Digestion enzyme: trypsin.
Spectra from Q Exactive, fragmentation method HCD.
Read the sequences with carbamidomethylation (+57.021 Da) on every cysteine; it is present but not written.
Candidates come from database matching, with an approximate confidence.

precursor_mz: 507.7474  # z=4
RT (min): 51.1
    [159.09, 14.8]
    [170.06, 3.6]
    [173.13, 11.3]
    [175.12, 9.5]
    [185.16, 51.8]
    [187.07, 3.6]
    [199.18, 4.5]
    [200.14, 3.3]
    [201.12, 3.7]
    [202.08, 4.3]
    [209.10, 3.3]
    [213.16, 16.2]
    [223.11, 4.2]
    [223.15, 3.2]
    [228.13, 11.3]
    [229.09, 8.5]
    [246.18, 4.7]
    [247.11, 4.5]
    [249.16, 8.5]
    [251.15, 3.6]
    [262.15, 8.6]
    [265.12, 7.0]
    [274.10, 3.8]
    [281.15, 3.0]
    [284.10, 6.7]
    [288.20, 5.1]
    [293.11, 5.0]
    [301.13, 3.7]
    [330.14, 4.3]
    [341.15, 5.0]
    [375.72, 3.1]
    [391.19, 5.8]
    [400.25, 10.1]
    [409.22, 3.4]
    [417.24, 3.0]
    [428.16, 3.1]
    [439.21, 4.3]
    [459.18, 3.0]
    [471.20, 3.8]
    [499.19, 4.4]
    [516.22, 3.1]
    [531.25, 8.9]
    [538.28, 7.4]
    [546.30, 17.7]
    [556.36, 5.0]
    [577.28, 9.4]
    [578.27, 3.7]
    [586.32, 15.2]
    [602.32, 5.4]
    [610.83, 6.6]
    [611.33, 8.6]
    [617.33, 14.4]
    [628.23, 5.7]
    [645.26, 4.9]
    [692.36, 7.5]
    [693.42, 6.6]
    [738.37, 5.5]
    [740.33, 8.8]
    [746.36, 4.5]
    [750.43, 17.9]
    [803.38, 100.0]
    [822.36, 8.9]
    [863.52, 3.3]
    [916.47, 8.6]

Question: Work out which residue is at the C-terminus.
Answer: K (lysine).

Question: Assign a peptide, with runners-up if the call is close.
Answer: WNSGAEYEGGNLGHRPGVK
Chance of being right: 0.99
Other candidates: n/a

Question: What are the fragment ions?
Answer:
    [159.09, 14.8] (imm(W))
    [170.06, 3.6] (n/a)
    [173.13, 11.3] (n/a)
    [175.12, 9.5] (n/a)
    [185.16, 51.8] (n/a)
    [187.07, 3.6] (n/a)
    [199.18, 4.5] (n/a)
    [200.14, 3.3] (n/a)
    [201.12, 3.7] (n/a)
    [202.08, 4.3] (n/a)
    [209.10, 3.3] (n/a)
    [213.16, 16.2] (n/a)
    [223.11, 4.2] (n/a)
    [223.15, 3.2] (n/a)
    [228.13, 11.3] (n/a)
    [229.09, 8.5] (int. GGN)
    [246.18, 4.7] (y2)
    [247.11, 4.5] (n/a)
    [249.16, 8.5] (n/a)
    [251.15, 3.6] (n/a)
    [262.15, 8.6] (n/a)
    [265.12, 7.0] (n/a)
    [274.10, 3.8] (n/a)
    [281.15, 3.0] (n/a)
    [284.10, 6.7] (b2-NH3)
    [288.20, 5.1] (n/a)
    [293.11, 5.0] (n/a)
    [301.13, 3.7] (b2)
    [330.14, 4.3] (int. NSGA)
    [341.15, 5.0] (n/a)
    [375.72, 3.1] (y7²⁺)
    [391.19, 5.8] (n/a)
    [400.25, 10.1] (y4)
    [409.22, 3.4] (n/a)
    [417.24, 3.0] (n/a)
    [428.16, 3.1] (b4-NH3)
    [439.21, 4.3] (n/a)
    [459.18, 3.0] (n/a)
    [471.20, 3.8] (n/a)
    [499.19, 4.4] (b5-NH3)
    [516.22, 3.1] (b5)
    [531.25, 8.9] (n/a)
    [538.28, 7.4] (n/a)
    [546.30, 17.7] (y11²⁺)
    [556.36, 5.0] (y5)
    [577.28, 9.4] (n/a)
    [578.27, 3.7] (n/a)
    [586.32, 15.2] (n/a)
    [602.32, 5.4] (y12-NH3²⁺)
    [610.83, 6.6] (y12²⁺)
    [611.33, 8.6] (y12²⁺ 13C)
    [617.33, 14.4] (n/a)
    [628.23, 5.7] (b6-NH3)
    [645.26, 4.9] (b6)
    [692.36, 7.5] (y13²⁺)
    [693.42, 6.6] (n/a)
    [738.37, 5.5] (n/a)
    [740.33, 8.8] (n/a)
    [746.36, 4.5] (n/a)
    [750.43, 17.9] (y7)
    [803.38, 100.0] (n/a)
    [822.36, 8.9] (n/a)
    [863.52, 3.3] (y8)
    [916.47, 8.6] (n/a)

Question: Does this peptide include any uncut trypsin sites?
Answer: No, none.

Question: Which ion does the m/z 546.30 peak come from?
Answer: m/z: 546.30 | Ion: y11²⁺ | Description: the last 11 residues (GGNLGHRPGVK), charge 2+